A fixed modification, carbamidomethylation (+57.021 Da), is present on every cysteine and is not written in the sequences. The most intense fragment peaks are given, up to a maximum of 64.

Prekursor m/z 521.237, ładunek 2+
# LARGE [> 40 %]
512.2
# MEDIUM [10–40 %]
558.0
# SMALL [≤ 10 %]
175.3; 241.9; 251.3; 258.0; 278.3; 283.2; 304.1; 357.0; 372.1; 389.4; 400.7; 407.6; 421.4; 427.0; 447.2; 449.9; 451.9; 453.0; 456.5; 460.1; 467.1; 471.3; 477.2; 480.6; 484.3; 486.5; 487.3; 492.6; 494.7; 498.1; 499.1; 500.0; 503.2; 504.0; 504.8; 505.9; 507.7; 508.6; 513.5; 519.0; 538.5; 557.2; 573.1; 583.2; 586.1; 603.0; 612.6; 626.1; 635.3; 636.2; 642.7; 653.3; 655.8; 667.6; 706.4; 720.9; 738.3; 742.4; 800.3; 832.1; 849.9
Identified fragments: precursor-H2O^2+ = 512.2 | b5-NH3 = 558.0 | y5 = 653.3 | y3 = 467.1 | y2 = 304.1 | b3-NH3 = 372.1 | y6 = 800.3 | b5-H2O = 557.2 | y1 = 175.3 | y5-H2O = 635.3
Putative peptide: QLM(+15.99)DAYER - 99%
Monoisotopic mass: 1040.4597 Da; Share of listed intensity explained: 58%; Bonds covered: 5 of 7; Taxon: Trichococcus patagoniensis; Measured neutral mass: 1040.459 Da

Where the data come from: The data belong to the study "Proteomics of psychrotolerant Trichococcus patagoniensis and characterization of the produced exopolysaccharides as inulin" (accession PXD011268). Origin (species): Trichococcus patagoniensis. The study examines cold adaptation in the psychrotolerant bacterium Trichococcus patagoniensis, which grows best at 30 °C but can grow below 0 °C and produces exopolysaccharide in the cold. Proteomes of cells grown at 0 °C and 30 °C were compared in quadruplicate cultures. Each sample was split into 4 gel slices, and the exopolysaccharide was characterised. Proteolysis was carried out with trypsin. Note that the data were acquired on LTQ Orbitrap with CID fragmentation. MS2 resolution: low (0.5 m/z tolerance).